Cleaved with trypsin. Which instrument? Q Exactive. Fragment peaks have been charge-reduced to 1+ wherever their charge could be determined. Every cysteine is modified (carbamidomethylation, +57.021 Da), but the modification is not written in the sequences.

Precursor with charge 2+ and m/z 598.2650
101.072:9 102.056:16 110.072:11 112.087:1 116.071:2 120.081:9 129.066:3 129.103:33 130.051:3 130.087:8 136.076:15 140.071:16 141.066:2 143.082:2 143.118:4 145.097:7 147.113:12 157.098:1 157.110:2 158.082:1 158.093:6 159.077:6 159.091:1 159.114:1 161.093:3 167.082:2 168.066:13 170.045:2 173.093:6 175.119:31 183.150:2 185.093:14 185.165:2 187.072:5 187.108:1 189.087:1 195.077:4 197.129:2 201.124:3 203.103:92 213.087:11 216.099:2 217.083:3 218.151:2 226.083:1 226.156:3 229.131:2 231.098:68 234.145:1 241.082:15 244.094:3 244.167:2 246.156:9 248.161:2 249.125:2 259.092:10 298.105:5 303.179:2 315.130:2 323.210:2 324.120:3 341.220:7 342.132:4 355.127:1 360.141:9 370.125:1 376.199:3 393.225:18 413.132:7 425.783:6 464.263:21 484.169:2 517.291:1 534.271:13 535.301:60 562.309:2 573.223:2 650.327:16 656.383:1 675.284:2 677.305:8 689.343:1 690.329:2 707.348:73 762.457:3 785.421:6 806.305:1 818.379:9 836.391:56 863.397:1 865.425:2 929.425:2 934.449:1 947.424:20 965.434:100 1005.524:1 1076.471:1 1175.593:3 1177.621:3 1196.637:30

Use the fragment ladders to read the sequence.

The precursor at m/z 598.2650 with charge 2+ has a neutral mass of 1194.515 Da.

From the C-terminus, the y series, with water plus one proton (19.018) as its origin:
y1 175.119: +156.101 = R
y2 246.156: +71.037 = A
y3 393.225: +147.069 = F
y4 464.263: +71.038 = A
y5 535.301: +71.038 = A
y6 650.327: +115.026 = D
y7 707.348: +57.021 = G
y8 836.391: +129.043 = E
y9 965.434: +129.043 = E
From the last y ion to the intact peptide (MH+): 230.09 = a gap that fits E + T (order open)

The b ions, taken from the N-terminus, build up from a proton (1.007):
b2 231.098: +230.091 = a gap that fits E + T, or M + V (order open)
b3 360.141: +129.043 = E

From these steps alone: [230.091]EEGDAAFAR.

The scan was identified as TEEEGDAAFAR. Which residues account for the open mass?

230.091 Da is TE, whose residues add up to 230.090.
Peptide mass: 1194.515 Da (calculated).

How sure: 0.99
Annotated peaks:
m/z 102.056: immonium E
m/z 112.087: immonium R-NH3
m/z 120.081: immonium F
m/z 143.082: int AA
m/z 157.110: y1-H2O
m/z 158.093: y1-NH3
m/z 159.077: int EG-CO
m/z 175.119: y1
m/z 187.072: int EG
m/z 203.103: a2
m/z 213.087: b2-H2O
m/z 229.131: y2-NH3
m/z 231.098: b2
m/z 241.082: int EE-H2O
m/z 244.094: int GDA
m/z 246.156: y2
m/z 259.092: int EE
m/z 315.130: int GDAA
m/z 342.132: b3-H2O
m/z 360.141: b3
m/z 376.199: y3-NH3
m/z 393.225: y3
m/z 464.263: y4
m/z 535.301: y5
m/z 650.327: y6
m/z 689.343: y7-H2O
m/z 707.348: y7
m/z 818.379: y8-H2O
m/z 836.391: y8
m/z 947.424: y9-H2O
m/z 965.434: y9
m/z 1076.471: y10-H2O